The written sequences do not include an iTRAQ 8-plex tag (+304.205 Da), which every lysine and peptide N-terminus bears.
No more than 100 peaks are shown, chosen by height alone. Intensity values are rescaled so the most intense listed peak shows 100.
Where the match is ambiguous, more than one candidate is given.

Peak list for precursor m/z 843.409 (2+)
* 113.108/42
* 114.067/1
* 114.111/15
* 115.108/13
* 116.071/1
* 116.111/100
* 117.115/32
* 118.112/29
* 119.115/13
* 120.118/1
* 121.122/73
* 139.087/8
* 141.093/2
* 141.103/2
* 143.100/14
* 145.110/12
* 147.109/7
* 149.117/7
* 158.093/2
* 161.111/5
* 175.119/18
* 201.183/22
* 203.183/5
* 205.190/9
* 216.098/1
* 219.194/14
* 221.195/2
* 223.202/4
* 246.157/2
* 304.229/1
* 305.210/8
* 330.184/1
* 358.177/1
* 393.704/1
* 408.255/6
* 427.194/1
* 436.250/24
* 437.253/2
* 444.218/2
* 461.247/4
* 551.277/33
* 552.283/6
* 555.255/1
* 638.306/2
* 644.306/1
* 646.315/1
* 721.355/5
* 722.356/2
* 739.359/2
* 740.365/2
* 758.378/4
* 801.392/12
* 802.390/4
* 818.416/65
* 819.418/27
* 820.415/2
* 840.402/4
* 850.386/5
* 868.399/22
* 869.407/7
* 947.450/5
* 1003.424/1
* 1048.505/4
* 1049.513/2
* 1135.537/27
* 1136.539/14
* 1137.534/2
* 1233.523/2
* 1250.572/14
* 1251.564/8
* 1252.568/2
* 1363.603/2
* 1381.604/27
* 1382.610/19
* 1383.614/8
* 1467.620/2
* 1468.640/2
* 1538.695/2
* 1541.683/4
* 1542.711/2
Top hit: MDSTEPPYSQAR (0.99)
Formula: C64[13C]7H112N19[15N]O25S
Theoretical neutral mass: 1684.8033 Da
Backbone bonds with an ion: 9 of 11
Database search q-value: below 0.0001
Measured neutral mass: 1684.803 Da
Fragment assignments: y1 175.119, y2 246.157, y4 461.247, y6 721.355, y7 818.416, y8 947.450, y9 1048.505, y10 1135.537, y11 1250.572, b1 436.250, b2 551.277, b3 638.306, b4 739.359, b5 868.399, y1-NH3 158.093, y4-NH3 444.218, y7-NH3 801.392, y11-NH3 1233.523, b5-H2O 850.386, a1 408.255, a5 840.402, internal SQ 216.098, internal PPY 358.177, internal PPYSQA 644.306, intact tag 305.210, tag reporter 113.108, tag reporter 114.111, tag reporter 115.108, tag reporter 116.111, tag reporter 117.115, tag reporter 118.112, tag reporter 119.115, tag reporter 120.118, tag reporter 121.122, b1 13C 437.253, b2 13C 552.283, y6 13C 722.356, b4 13C 740.365, y7-NH3 13C 802.390, y7 13C 819.418, y7 13C2 820.415, b5 13C 869.407, y9 13C 1049.513, y10 13C 1136.539, y10 13C2 1137.534

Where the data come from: The sample material stems from Acanthochromis polyacanthus. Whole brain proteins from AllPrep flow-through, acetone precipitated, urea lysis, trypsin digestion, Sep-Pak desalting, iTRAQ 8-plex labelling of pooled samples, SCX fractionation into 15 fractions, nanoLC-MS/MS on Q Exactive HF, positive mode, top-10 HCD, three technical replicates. Sample details: material: whole brain; time: juvenile, 5 weeks old; extract: protein, tryptic peptides, SCX fractionated; mixed channels: control and elevated CO2 (short-term, long-term, inter-generational) for sensitive and tolerant parental phenotypes. Proteolysis was carried out with trypsin. What were the spectra measured on? Q Exactive HF.